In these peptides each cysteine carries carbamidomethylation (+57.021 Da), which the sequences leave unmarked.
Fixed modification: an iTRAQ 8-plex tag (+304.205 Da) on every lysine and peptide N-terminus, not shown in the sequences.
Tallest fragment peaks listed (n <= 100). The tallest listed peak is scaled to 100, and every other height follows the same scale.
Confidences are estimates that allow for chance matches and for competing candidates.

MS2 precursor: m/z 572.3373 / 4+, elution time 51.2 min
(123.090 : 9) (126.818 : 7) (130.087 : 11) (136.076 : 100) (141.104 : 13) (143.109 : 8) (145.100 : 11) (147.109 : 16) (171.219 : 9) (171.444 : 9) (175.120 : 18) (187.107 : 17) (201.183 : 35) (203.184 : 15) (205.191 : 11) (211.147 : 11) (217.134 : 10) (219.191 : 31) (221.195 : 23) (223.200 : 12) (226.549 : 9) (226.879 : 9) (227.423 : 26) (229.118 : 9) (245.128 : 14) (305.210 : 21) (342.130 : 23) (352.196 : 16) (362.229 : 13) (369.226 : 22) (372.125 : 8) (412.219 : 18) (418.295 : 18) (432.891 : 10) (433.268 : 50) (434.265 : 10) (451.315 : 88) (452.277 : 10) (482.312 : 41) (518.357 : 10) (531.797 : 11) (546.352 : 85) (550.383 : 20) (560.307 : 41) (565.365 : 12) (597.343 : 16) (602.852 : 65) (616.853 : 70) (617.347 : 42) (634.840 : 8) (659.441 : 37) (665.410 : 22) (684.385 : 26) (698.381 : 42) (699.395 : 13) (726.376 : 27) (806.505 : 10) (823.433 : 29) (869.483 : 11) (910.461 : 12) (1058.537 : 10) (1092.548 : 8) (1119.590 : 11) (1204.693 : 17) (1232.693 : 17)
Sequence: FIPREN[Deamidated]GIYLIDVK, 0.95
Molecular formula: C93[13C]14H172N24[15N]2O28
Calculated mass: 2285.3245 Da
Precursor error: -1.9 ppm
Cleavages seen: 9 of 13
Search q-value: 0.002
Precursor neutral mass: 2285.320 Da
Residues the ladder does not order: P3-N6
Fragment matches: 136.08 [imm(Y)] | 305.21 [intact tag] | 451.32 [y1+] | 452.28 [b1+] | 531.80 [b6++] | 550.38 [y2+] | 560.31 [b7++] | 565.37 [b2+] | 616.85 [b8++] | 665.41 [y3+] | 698.38 [b9++] | 1119.59 [b7+] | 1204.69 [a8+] | 1232.69 [b8+]

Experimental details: Organism: Capra hircus. Sample conditions: strain: Anhui white goat; material: ovary; itraq mix: prepubertal and pubertal ovaries. Protein digestion was performed with trypsin. The data come from Q Exactive HF.